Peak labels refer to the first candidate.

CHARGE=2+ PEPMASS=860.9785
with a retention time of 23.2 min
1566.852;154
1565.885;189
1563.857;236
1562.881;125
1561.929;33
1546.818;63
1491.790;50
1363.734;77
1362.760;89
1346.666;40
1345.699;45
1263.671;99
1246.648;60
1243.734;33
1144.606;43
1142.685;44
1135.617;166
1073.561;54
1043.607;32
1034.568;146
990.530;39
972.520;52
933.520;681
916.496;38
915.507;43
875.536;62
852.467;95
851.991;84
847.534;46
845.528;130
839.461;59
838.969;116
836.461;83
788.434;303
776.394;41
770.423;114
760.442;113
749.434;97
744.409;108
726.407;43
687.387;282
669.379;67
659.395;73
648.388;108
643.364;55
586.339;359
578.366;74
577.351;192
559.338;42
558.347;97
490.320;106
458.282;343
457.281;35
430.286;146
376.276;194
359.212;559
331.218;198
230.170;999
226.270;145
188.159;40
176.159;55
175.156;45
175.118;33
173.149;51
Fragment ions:
| m/z | ion |
|---|---|
| 376.276 | y1 +K[+229.1629] |
| 490.320 | y2 +N |
| 577.351 | y3 +S |
| 648.388 | y4 +A |
| 749.434 | y5 +T |
| 836.461 | y6 +S |
| 933.520 | y7 +P |
| 1034.568 | y8 +T |
| 1135.617 | y9 +T |
| 1263.671 | y10 +Q |
| 359.212 | b1 +[+229.1629]-E |
| 458.282 | b2 +V |
| 586.339 | b3 +Q |
| 687.387 | b4 +T |
| 788.434 | b5 +T |
| 972.520 | b7 +PS |
| 1073.561 | b8 +T |
| 1144.606 | b9 +A |
| 559.338 | y3-H2O |
| 915.507 | y7-H2O |
| 916.496 | y7-NH3 |
| 1246.648 | y10-NH3 |
| 669.379 | b4-H2O |
| 770.423 | b5-H2O |
| 331.218 | a1 |
| 430.286 | a2 |
| 558.347 | a3 |
| 659.395 | a4 |
| 760.442 | a5 |
| 852.467 | prec-NH3 2+ |
| 230.170 | intact tag |
Candidate sequences: {"[+229.1629]-EVQTTPSTASNK[+229.1629]": 0.99}
PTMs: a TMT 6/10/11-plex tag on the N-terminus and a TMT 6/10/11-plex tag on K12 | Calculated mass: 1719.9409 Da | Precursor error: +0.9 ppm | Backbone bonds with an ion: 11 of 11 | Protein: Lysophosphatidylcholine acyltransferase 2 (LPCAT2, Q7L5N7) | Protein positions: 517-528 | Neutral mass: 1719.942 Da | Residues whose order the peaks leave open: none

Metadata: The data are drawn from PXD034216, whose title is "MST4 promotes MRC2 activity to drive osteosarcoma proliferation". The sample is from Homo sapiens. enzyme=trypsin. Instrument: Orbitrap Fusion; fragmentation: HCD.